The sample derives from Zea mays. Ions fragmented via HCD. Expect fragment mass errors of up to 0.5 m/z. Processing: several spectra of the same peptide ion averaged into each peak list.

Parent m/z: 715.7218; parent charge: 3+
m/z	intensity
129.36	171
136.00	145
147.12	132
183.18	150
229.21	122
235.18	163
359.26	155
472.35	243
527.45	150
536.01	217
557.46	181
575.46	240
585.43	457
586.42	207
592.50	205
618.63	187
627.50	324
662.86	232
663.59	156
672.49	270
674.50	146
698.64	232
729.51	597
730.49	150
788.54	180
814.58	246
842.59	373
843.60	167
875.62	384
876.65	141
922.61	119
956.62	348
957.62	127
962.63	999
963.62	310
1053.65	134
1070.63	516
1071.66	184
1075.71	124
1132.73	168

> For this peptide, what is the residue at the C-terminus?
It is lysine (K).

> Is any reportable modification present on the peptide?
No modification to report.

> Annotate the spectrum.
y1 +K	147.12
y5	575.46
y6 +V	674.50
y7 +N	788.54
y8 +S	875.62
y9 +S	962.63
y10 +L	1075.71
b3 +RDS	359.26
b4 +I	472.35
b5 +I	585.43
b6 +S	672.49
b7 +G	729.51
b8 +L	842.59
b9 +N	956.62
b10 +N	1070.63
b10++	536.01
b11++ +L	592.50
b10-NH3	1053.65
a8	814.58
y5-H2O or a5	557.46
b5 isotope	586.42
b7 isotope	730.49
b8 isotope	843.60
y8 isotope	876.65
b9 isotope	957.62
y9 isotope	963.62
b10 isotope	1071.66

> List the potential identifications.
RDSIISGLNNLSSNVSEVLK, almost certain, 99%

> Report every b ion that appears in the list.
b3, b4, b5, b6, b7, b8, b9, b10 and b11.

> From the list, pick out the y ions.
y1, y5, y6, y7, y8, y9 and y10.

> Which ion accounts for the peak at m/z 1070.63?
The signal at m/z 1070.63 is annotated b10: the first 10 residues (RDSIISGLNN), charge 1+.

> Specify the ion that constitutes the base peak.
It is y9 at m/z 962.63: the last 9 residues (SSNVSEVLK), charge 1+.